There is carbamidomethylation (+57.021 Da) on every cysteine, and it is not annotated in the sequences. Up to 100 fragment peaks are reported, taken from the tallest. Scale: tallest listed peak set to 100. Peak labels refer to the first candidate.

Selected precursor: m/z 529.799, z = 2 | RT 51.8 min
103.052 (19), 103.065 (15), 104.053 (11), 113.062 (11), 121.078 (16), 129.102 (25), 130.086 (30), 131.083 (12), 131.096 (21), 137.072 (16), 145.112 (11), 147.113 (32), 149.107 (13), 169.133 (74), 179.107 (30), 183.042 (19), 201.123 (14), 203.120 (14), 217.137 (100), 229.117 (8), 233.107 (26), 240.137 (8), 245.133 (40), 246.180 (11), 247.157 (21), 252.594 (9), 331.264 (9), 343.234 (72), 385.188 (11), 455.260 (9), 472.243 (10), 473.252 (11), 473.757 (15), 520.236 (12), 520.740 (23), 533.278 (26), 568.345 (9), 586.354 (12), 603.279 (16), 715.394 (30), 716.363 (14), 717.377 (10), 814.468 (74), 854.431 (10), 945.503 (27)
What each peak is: 147.11 -> y1; 246.18 -> y2; 343.23 -> y3; 586.35 -> y5; 715.39 -> y6; 814.47 -> y7; 945.50 -> y8; 473.25 -> y8^2; 245.13 -> b2; 716.36 -> b6; 129.10 -> y1-18; 130.09 -> y1-17; 568.35 -> y5-18; 217.14 -> a2; 201.12 -> int VE-28; 229.12 -> int VE; 472.24 -> int VEKD; 104.05 -> imm(M)
Matches:
#1 IMVEKDPVK, probability 99%
Molecular formula: C47H83N11O14S
Theoretical neutral mass: 1057.5842 Da
Species: Physcomitrium patens
Precursor neutral mass: 1057.583 Da
Residues whose order the peaks leave open: K5-D6

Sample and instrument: Organism: Physcomitrium patens. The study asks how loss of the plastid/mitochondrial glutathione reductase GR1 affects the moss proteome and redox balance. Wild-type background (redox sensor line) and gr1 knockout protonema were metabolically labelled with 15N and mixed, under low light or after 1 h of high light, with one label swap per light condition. Conditions of this sample: material: protonema; treatment: low light; mixed genotypes: wild type background (plastid roGFP2 sensor line) and gr1 knockout. Digest: trypsin. Precursors were fragmented using HCD; instrument: Q Exactive.